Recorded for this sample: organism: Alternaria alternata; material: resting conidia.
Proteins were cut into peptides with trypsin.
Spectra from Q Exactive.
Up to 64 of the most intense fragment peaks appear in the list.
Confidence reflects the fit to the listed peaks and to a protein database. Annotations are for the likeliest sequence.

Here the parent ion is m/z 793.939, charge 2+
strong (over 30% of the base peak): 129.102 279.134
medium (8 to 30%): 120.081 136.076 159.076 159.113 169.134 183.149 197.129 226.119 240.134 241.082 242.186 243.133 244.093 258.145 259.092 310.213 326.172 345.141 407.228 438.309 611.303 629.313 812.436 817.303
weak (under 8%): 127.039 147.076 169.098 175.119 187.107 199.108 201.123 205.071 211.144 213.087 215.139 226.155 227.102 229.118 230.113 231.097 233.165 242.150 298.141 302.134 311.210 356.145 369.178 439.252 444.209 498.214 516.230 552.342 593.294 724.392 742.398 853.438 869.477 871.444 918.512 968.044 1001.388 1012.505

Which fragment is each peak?
y(2) 279.134
y(3) 407.228
b(2) 259.092
b(4) 516.230
b(5) 629.313
b(6) 742.398
b(7) 871.444
b(2)-H2O 241.082
b(5)-H2O 611.303
b(6)-H2O 724.392
b(7)-H2O 853.438
a(2) 231.097
PVL internal 310.213
EPV internal 326.172
PVLK internal 438.309
IEPV internal 439.252
imm. Y 136.076

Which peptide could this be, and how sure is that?
EEEKLIEPVLKPY
Posterior probability: 99%

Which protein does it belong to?
geranylgeranyl diphosphate synthase (AA0117_g9093, A0A4Q4N8L2, Alternaria alternata), residues 212 to 224; number of other genes with the same peptide: 1.

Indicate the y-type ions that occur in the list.
y2 and y3.

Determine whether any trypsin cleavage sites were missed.
Cleavage did not occur after K4; the total is 1.

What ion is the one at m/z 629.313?
The ion b(5) gives the peak at m/z 629.313; it corresponds to the first 5 residues (EEEKL), charge 1+.